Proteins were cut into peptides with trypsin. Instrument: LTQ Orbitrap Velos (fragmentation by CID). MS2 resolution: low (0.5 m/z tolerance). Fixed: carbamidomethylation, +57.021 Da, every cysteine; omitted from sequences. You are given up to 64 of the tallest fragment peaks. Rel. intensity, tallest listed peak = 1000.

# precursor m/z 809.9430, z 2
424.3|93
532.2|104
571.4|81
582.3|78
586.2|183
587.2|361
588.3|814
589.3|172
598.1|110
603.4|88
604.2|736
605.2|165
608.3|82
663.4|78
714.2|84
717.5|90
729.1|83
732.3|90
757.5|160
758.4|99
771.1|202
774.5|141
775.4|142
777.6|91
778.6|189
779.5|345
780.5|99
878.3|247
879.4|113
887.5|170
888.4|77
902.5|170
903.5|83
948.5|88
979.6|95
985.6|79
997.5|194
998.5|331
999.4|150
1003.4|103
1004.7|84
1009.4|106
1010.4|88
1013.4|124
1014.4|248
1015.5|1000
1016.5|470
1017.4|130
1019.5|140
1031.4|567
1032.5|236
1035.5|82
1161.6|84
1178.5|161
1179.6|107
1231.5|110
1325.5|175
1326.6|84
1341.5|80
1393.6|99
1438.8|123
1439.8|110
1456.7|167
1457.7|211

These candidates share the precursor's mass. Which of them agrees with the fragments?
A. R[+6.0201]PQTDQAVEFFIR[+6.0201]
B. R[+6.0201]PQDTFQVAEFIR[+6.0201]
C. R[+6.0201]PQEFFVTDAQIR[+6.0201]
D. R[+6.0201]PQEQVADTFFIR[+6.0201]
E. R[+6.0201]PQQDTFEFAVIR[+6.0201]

A.

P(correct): 0.99
Fragment assignments: 588.3 -> y4 | 717.5 -> y5 | 887.5 -> y7 | 1015.5 -> y8 | 1231.5 -> y10 | 1456.7 -> y12 | 729.1 -> y12++ | 604.2 -> b5 | 732.3 -> b6 | 902.5 -> b8 | 1031.4 -> b9 | 1178.5 -> b10 | 1325.5 -> b11 | 663.4 -> b11++ | 1438.8 -> b12 | 997.5 -> y8-H2O | 998.5 -> y8-NH3 | 1341.5 -> y11-H2O | 586.2 -> b5-H2O | 587.2 -> b5-NH3 | 714.2 -> b6-H2O | 1013.4 -> b9-H2O | 1014.4 -> b9-NH3 | 589.3 -> y4 iso1 | 605.2 -> b5 iso1 | 888.4 -> y7 iso1 | 903.5 -> b8 iso1 | 999.4 -> y8-NH3 iso1 | 1016.5 -> y8 iso1 | 1032.5 -> b9 iso1 | 1179.6 -> b10 iso1 | 1326.6 -> b11 iso1 | 1439.8 -> b12 iso1